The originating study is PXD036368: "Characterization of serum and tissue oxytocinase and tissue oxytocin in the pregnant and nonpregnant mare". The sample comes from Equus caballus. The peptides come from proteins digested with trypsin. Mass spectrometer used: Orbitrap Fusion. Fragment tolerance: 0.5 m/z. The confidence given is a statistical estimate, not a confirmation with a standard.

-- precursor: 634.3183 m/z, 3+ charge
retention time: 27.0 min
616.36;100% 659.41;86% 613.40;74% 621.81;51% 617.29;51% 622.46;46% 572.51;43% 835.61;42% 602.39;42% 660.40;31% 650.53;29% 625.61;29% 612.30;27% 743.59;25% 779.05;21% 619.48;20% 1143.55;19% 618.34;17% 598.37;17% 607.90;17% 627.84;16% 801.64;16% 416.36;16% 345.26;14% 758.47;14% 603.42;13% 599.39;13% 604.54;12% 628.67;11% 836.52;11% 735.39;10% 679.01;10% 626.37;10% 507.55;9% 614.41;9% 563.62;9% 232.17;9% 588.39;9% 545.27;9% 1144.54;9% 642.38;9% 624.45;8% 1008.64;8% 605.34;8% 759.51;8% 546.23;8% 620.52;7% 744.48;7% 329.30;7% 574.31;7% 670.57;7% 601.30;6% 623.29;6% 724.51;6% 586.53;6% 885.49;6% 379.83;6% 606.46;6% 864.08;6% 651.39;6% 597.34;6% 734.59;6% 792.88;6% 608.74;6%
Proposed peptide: LWDKVNEEEVGGEALGR (prob. 99%)
Calculated mass: 1899.9327 Da
Precursor mass error: +0.2 ppm
Matched intensity: 46%
Species: Equus caballus
Neutral mass: 1899.933 Da
Cleavage: one end was not made by the enzyme
Fragment annotation:
- 232.17: y2
- 345.26: y3
- 379.83: y8++
- 416.36: y4
- 545.27: y5
- 572.51: b9++
- 602.39: y6
- 603.42: y6 iso1
- 621.81: b10++
- 624.45: b5-H2O
- 642.38: b5
- 650.53: b11++
- 659.41: y7
- 660.40: y7 iso1
- 679.01: b12++
- 734.59: b13-H2O++
- 743.59: b13++
- 758.47: y8
- 759.51: y8 iso1
- 779.05: b14++
- 801.64: y15++
- 835.61: b15++
- 864.08: b16++
- 885.49: b7
- 1143.55: b9
- 1144.54: b9 iso1